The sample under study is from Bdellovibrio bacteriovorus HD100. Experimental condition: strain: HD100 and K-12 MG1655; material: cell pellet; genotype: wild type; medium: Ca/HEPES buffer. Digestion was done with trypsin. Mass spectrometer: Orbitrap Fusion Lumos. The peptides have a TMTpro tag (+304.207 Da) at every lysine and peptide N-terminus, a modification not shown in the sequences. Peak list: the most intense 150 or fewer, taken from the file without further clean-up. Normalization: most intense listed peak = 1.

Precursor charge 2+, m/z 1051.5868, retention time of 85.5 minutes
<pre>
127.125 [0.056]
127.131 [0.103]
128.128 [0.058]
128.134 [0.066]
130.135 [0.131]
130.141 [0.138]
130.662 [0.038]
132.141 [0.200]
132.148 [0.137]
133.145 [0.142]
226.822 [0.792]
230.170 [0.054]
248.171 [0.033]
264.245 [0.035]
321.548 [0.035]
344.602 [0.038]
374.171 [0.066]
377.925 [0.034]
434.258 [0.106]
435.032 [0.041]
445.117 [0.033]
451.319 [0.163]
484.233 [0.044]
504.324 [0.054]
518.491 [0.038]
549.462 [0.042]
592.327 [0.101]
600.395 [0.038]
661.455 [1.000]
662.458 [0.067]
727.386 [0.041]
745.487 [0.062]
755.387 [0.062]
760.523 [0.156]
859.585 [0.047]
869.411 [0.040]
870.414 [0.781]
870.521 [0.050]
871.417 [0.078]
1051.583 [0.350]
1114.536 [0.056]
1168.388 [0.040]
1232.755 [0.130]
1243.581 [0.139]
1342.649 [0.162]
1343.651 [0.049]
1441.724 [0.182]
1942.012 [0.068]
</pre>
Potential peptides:
- EGTYDPFEVVPLK (0.99)
Formula: C86[13C]14H154N16[15N]4O28
Calculated mass: 2101.1593 Da
Precursor error: -0.1 ppm
Explained intensity: 74%
Bond coverage: 9 of 12
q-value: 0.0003
Protein: histidine kinase (Bd1657, Q6MMH4)
Organism: Bdellovibrio bacteriovorus
Neutral mass: 2101.159 Da
Order not shown by the fragments: G2-T3, P6-F7, P11-L12
Assigned peaks: 127.13: reporter | 127.13: reporter | 128.13: reporter | 128.13: reporter | 130.14: reporter | 130.14: reporter | 132.14: reporter | 132.15: reporter | 133.15: reporter | 374.17: int PFE | 434.26: b1 | 451.32: y1 | 592.33: b3 | 661.46: y3 | 662.46: y3 isotope | 755.39: b4 | 760.52: y4 | 859.59: y5 | 870.41: b5 | 871.42: b5 isotope | 1051.58: precursor++ | 1114.54: b7 | 1232.76: y8 | 1243.58: b8 | 1342.65: b9 | 1343.65: b9 isotope | 1441.72: b10